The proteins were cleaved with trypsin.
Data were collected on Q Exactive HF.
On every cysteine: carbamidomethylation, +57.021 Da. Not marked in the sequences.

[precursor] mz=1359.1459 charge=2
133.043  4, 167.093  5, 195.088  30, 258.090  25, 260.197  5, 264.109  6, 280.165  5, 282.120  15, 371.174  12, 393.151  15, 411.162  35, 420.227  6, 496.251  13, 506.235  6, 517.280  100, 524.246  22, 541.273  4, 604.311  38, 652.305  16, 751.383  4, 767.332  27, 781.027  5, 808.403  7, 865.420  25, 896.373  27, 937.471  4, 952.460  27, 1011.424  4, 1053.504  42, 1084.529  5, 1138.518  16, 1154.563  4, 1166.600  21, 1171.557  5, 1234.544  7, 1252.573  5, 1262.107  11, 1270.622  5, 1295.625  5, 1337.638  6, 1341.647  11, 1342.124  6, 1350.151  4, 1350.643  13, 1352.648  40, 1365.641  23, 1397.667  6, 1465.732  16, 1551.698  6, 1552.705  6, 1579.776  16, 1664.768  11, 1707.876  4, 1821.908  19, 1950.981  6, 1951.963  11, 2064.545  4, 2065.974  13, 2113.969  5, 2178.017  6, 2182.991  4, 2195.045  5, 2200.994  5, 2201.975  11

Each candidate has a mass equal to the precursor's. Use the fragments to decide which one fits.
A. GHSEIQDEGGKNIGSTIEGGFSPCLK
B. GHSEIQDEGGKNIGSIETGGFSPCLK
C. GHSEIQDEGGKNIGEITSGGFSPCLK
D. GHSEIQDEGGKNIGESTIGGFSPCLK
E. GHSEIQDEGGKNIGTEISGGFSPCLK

Candidate C. b and y ions matched to peaks: 28 for A, 28 for B, 32 for C, 30 for D and 29 for E.

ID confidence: 0.99
Fragment matches: y2 (260.197), y3 (420.227), y4 (517.280), y5 (604.311), y6 (751.383), y7 (808.403), y8 (865.420), y9 (952.460), y10 (1053.504), y11 (1166.600), y12 (1295.625), y13 (1352.648), y14 (1465.732), y15 (1579.776), y16 (1707.876), y18 (1821.908), y19 (1950.981), y20 (2065.974), y24++ (1262.107), b2 (195.088), b3 (282.120), b4 (411.162), b5 (524.246), b6 (652.305), b7 (767.332), b8 (896.373), b11 (1138.518), b13 (1365.641), b15 (1551.698), b16 (1664.768), b21 (2113.969), b22 (2200.994), b3-H2O (264.109), b4-H2O (393.151), b5-H2O (506.235), b12-H2O (1234.544), b22-H2O (2182.991), a2 (167.093), a5 (496.251), a13 (1337.638), parent-H2O++ (1350.151), parent-NH3++ (1350.643), PC internal (258.090), PCL internal (371.174), Imm-C(cam) (133.043), b15 isotope (1552.705)